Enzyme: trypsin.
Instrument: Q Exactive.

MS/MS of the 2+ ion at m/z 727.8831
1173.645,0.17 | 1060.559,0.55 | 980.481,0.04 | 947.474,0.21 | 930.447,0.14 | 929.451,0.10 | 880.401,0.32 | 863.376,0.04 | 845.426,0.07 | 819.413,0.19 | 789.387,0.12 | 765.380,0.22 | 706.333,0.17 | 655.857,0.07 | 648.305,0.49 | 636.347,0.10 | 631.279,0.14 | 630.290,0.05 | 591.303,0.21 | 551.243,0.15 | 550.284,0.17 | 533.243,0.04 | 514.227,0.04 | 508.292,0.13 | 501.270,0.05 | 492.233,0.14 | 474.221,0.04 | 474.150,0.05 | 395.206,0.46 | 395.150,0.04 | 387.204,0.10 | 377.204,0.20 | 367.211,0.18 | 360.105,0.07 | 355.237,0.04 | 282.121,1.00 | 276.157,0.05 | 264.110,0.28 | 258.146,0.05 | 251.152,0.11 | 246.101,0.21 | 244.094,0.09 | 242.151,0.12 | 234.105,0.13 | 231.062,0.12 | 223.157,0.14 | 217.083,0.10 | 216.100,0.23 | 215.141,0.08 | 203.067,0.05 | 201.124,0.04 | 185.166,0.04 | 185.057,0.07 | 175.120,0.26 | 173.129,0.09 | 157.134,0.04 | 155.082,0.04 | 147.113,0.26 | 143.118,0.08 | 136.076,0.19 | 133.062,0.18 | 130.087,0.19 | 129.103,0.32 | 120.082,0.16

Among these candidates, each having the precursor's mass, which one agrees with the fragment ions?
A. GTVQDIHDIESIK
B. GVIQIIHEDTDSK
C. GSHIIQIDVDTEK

C.

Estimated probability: 99%
Fragment assignments:
y1+	147.113
y2+	276.157
y3+	377.204
y4+	492.233
y5+	591.303
y6+	706.333
y7+	819.413
y8+	947.474
y9+	1060.559
y10+	1173.645
y11++	655.857
b3+	282.121
b4+	395.206
b5+	508.292
b6+	636.347
y1-H2O+	129.103
y1-NH3+	130.087
y2-H2O+	258.146
y4-H2O+	474.221
y8-NH3+	930.447
b3-H2O+	264.110
a4+	367.211
int. DT	217.083
int. HI-CO	223.157
int. IQ	242.151
int. HI	251.152
int. IIQ	355.237